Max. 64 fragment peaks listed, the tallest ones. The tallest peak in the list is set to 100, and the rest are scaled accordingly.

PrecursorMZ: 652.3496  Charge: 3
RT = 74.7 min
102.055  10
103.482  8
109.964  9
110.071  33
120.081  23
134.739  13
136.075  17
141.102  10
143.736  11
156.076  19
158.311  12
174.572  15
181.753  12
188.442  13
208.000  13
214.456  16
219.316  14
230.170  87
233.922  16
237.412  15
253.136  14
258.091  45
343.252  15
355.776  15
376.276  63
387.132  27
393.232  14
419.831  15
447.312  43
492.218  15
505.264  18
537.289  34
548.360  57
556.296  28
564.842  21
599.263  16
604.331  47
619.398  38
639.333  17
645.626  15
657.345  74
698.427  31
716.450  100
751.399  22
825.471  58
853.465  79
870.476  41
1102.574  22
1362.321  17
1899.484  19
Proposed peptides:
- [TMT6plex]-YYTPVPC[Carbamidomethyl]EPATAK[TMT6plex]	99%
Mods: a TMT 6/10/11-plex tag on the N-terminus, carbamidomethylation on C7 and a TMT 6/10/11-plex tag on K13; Molecular formula: C84[13C]8H141N17[15N]2O25S; Monoisotopic mass: 1954.0276 Da; Bond coverage: 9 of 12; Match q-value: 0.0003; From protein: Signal transducer and activator of transcription (STAT5B, A0ABI7Z2I7); Residues: 768-780; Organism: Felis catus; Measured neutral mass: 1954.027 Da; Order not fixed by the main ion series: P4-V5, P6-E8
Fragment matches:
| m/z | ion |
|---|---|
| 102.06 | imm. E |
| 136.08 | imm. Y |
| 230.17 | intact tag |
| 258.09 | int(PC[Carbamidomethyl]) |
| 376.28 | y1 |
| 387.13 | int(PC[Carbamidomethyl]E) |
| 393.23 | b1 |
| 447.31 | y2 |
| 548.36 | y3 |
| 556.30 | b2 |
| 619.40 | y4 |
| 639.33 | b3-H2O |
| 657.35 | b3 |
| 716.45 | y5 |
| 825.47 | a5 |
| 853.47 | b5 |
| 1102.57 | y8 |

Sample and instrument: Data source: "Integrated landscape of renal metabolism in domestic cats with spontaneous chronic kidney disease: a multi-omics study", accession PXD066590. Organism of origin: Felis catus. Conditions of this sample: material: kidney medulla. The proteins underwent trypsin digestion. The measurements were made on Orbitrap Fusion Lumos.